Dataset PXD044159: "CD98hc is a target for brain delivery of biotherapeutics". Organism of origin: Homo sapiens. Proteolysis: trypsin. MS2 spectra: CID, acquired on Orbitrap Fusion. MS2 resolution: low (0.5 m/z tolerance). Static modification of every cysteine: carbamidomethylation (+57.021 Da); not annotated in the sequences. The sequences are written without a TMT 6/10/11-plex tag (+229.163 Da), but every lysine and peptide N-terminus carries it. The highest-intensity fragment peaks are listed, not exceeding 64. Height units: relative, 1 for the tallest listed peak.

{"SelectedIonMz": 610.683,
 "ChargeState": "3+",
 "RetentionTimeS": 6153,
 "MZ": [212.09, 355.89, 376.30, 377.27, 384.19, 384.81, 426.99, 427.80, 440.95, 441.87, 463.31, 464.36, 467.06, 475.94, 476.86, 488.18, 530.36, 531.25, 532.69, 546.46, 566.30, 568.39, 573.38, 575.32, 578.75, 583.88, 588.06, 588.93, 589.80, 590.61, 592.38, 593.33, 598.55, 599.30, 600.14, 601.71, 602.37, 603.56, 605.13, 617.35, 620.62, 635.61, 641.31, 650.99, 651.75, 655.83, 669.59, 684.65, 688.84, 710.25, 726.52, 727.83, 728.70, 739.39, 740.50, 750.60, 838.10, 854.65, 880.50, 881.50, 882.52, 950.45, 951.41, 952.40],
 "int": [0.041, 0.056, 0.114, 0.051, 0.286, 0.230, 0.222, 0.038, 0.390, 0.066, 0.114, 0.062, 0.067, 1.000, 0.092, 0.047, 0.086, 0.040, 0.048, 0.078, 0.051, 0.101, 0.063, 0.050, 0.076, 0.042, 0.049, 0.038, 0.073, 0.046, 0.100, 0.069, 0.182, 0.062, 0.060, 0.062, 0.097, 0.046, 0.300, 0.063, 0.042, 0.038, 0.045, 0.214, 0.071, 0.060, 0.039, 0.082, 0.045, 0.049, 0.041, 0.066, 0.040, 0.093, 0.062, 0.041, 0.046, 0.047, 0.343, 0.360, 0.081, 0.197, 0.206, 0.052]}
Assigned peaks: 376.30 = y_1 | 384.19 = b_5^2 | 440.95 = b_6^2 | 463.31 = y_2 | 475.94 = y_6^2 | 546.46 = b_8^2 | 573.38 = b_3 | 575.32 = y_3-NH3 | 592.38 = y_3 | 684.65 = b_10^2 | 739.39 = y_4 | 880.50 = b_6 | 950.45 = y_6
Rank 1: VIMHGIPNFESK [99%]
Elemental formula: C78[13C]8H138N18[15N]2O21S
Backbone bonds with an ion: 7 of 11
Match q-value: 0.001
Protein: Tensin-1 (TNS1, Q9HBL0)
Species: Homo sapiens
Neutral mass: 1829.027 Da
Specificity: one end was not made by the enzyme